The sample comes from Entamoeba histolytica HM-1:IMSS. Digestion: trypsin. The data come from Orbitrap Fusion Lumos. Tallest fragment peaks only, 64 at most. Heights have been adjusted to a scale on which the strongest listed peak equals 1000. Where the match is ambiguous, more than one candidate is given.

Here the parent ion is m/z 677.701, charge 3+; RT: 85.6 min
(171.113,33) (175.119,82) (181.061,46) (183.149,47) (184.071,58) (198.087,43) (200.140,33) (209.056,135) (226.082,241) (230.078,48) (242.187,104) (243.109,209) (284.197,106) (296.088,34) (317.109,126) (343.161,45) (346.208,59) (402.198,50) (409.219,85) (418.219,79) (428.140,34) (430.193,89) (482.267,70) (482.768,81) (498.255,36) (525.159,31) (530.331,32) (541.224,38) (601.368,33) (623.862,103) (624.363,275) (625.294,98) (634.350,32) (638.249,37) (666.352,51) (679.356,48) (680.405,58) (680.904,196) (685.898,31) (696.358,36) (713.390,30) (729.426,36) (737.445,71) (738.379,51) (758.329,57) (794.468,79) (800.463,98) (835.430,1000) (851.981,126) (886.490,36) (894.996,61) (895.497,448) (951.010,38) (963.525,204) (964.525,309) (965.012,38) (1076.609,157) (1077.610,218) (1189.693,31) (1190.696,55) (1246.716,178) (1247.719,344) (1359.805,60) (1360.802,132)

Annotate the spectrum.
{"y1 +R": 175.119, "y3 +SF": 409.219, "y5 +SE": 625.294, "y6 +L": 738.379, "y7 +P": 835.430, "y7²⁺": 418.219, "y8 +K": 963.525, "y8²⁺": 482.267, "y9 +L": 1076.609, "y10 +L": 1189.693, "y11 +G": 1246.716, "y11²⁺": 623.862, "y12 +L": 1359.805, "y12²⁺": 680.405, "y16²⁺": 894.996, "b2 +NQ": 243.109, "y16-NH3²⁺": 886.490, "b2-NH3": 226.082, "b4-NH3": 428.140, "internal LG": 171.113, "internal DN": 230.078, "internal LK": 242.187, "internal LLG": 284.197, "internal SDN": 317.109, "internal DNL": 343.161, "internal SDNL": 430.193, "y8²⁺ 13C": 482.768}

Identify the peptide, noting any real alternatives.
#1 NQSDNLLGLLKPLSESFR	0.99